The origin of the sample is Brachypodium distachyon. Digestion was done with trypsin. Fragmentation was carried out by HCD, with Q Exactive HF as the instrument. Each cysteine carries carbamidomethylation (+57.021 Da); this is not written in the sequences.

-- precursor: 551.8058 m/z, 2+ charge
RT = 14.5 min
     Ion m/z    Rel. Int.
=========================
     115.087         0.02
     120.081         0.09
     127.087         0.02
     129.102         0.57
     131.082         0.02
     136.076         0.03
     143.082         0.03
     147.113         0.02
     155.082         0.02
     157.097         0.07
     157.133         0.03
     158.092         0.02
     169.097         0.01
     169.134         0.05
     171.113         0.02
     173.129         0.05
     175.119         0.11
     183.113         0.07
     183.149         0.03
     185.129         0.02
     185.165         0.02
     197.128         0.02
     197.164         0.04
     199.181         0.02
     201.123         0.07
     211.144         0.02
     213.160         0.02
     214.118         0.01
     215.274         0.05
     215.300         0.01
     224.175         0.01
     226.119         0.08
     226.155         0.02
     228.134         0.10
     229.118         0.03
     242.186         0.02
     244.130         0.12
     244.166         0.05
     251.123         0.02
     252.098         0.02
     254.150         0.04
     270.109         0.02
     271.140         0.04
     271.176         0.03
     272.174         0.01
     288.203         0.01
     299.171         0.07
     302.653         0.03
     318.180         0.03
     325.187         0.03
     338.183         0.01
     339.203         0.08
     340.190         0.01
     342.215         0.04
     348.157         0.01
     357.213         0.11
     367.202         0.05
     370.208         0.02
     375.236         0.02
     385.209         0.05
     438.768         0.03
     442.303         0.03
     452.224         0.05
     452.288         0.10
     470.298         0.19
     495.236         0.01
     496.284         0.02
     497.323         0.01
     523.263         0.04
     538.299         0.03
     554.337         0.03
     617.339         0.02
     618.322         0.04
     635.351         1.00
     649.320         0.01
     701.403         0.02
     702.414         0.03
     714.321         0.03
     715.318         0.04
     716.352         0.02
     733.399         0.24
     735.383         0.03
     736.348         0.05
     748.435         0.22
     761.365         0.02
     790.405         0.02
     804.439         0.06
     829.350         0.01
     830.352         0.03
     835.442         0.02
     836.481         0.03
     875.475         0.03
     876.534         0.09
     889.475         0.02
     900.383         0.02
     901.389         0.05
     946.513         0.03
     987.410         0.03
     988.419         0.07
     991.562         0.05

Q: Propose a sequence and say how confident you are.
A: GVAAAPLAGYGR (confidence 0.99)

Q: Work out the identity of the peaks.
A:
175.119 y1 +R
452.224 y4 +GYG
523.263 y5 +A
733.399 y7 +PL
367.202 y7^2
804.439 y8 +A
875.475 y9 +A
946.513 y10 +A
157.097 b2 +GV
228.134 b3 +A
299.171 b4 +A
370.208 b5 +A
158.092 y1-17
129.102 a2
271.176 a4
342.215 a5
214.118 internal-AAA
339.203 internal-PLAG
136.076 imm Y
Apparently also in the isolation window: ISADFDNYR/2 at m/z 550.75, with b2 201.123, y2 338.183, y5 714.321, y6 829.350, y7 900.383, y8 987.410